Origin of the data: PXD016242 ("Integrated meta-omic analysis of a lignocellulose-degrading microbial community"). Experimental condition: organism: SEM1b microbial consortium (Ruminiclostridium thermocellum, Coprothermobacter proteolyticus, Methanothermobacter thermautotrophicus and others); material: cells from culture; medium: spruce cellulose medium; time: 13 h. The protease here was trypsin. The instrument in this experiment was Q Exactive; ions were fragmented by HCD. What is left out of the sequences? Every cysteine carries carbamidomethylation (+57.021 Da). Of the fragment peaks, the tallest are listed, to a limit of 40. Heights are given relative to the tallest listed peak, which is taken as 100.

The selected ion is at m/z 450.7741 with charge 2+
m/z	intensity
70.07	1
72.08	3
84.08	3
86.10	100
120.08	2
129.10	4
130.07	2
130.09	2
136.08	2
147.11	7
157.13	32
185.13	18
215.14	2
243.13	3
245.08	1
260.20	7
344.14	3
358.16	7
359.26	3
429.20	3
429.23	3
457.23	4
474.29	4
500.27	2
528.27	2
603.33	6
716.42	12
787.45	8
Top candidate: LALEDVLK [99%]
PTMs: none | Molecular formula: C41H73N9O13 | Theoretical neutral mass: 899.5328 Da | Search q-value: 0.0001 | Source protein: Extracellular solute-binding protein family 3 (Cthe_2789, A3DJ59) | Location: 336-343 | Precursor neutral mass: 899.534 Da
Peak identities: y1 (147.11), y2 (260.20), y3 (359.26), y4 (474.29), y5 (603.33), y6 (716.42), y7 (787.45), b2 (185.13), y1-H2O (129.10), y1-NH3 (130.09), a2 (157.13), internal-LE-CO (215.14), internal-LE (243.13), internal-ED (245.08), internal-EDV (344.14), internal-LED (358.16), internal-ALED (429.20), internal-LEDV (457.23), imm V (72.08), imm K-NH3 (84.08), imm L/I (86.10)